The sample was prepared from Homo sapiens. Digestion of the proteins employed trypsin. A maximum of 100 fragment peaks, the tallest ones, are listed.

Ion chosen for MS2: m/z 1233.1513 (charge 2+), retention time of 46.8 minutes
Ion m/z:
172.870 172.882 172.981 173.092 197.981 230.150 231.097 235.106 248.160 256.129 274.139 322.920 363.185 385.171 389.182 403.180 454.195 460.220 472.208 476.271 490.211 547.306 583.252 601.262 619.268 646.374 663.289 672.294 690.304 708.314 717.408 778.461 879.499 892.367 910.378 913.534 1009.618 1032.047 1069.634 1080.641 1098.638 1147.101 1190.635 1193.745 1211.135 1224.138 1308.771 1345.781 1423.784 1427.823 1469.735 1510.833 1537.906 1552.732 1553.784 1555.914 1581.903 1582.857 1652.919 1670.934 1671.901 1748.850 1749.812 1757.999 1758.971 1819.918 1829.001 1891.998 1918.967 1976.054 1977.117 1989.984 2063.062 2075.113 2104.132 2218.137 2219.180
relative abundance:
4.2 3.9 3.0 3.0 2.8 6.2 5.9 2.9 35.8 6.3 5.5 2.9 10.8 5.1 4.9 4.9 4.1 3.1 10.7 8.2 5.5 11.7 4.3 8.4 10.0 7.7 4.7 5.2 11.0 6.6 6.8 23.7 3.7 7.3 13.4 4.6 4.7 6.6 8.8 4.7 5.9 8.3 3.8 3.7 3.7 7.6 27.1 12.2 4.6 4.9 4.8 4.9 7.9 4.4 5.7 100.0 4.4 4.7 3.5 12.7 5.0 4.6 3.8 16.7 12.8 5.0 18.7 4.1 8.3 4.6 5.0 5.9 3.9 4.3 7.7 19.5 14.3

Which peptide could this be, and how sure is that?
TATESFASDPILYRPVAVALDTK
Est. probability: 0.99

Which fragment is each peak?
1555.914 is y14, 248.160 is y2, 778.461 is y14++, 2218.137 is b21, 1829.001 is y17, 1757.999 is y16, 910.378 is b9, 1670.934 is y15, 1345.781 is y12, 547.306 is y5, 690.304 is b7-H2O, 363.185 is y3, 472.208 is b5-H2O, 619.268 is b6-H2O, 1069.634 is y10, 1147.101 is y21++, 1918.967 is b18, 476.271 is y4, 1537.906 is y14-H2O, 646.374 is y6, 1224.138 is p-H2O++, 892.367 is b9-H2O, 717.408 is y7, 1032.047 is y19++, 708.314 is b7, 256.129 is b3-H2O, 230.150 is y2-H2O, 231.097 is TE internal, 274.139 is b3, 490.211 is b5, 385.171 is b4-H2O, 1819.918 is b17, 403.180 is b4, 913.534 is y9, 1976.054 is y18, 879.499 is y16++, 1652.919 is y15-H2O, 173.092 is b2, 235.106 is SF internal